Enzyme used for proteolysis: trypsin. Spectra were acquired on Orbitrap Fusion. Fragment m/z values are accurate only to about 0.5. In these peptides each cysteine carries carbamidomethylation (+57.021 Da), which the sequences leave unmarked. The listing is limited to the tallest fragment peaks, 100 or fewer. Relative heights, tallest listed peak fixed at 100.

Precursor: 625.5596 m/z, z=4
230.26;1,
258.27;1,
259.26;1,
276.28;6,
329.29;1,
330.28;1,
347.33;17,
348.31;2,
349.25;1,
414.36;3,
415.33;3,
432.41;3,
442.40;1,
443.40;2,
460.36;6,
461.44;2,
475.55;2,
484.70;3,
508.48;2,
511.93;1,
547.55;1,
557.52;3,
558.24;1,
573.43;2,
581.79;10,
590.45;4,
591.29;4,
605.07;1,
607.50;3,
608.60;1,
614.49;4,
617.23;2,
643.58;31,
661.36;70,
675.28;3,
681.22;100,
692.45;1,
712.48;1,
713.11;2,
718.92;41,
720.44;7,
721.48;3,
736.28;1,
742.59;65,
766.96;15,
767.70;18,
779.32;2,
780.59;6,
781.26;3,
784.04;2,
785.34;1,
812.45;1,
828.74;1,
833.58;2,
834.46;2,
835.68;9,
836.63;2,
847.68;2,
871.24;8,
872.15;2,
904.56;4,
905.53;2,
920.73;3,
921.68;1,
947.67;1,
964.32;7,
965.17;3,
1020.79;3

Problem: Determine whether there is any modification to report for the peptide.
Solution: None.

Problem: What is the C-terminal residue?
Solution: K, lysine.

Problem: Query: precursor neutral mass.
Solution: Mass (neutral) 2498.209 Da, computed as (m/z − 1.00728) × 4.

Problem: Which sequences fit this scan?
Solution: CDAIISVAHPDFRDELIAEAEK
Confidence: very high

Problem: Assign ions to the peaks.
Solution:
347.33: y3
460.36: b4
461.44: b4 13C
590.45: b11++
766.96: y13++
835.68: y14++
871.24: y15++
964.32: y17++
1020.79: y18++

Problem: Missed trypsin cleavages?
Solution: The enzyme failed to cut after R13, giving a count of 1.

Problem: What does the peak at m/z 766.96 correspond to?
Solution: At m/z 766.96 the ion is y13++, which denotes the last 13 residues (PDFRDELIAEAEK), charge 2+.

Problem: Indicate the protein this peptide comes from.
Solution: Butyryl-CoA:acetate CoA-transferase (PTZ04_12760, A0ABT5UTF7), residues 418 to 439 (not unique: other genes encoding it, 2).

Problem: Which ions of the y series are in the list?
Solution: y3, y13, y14, y15, y17 and y18.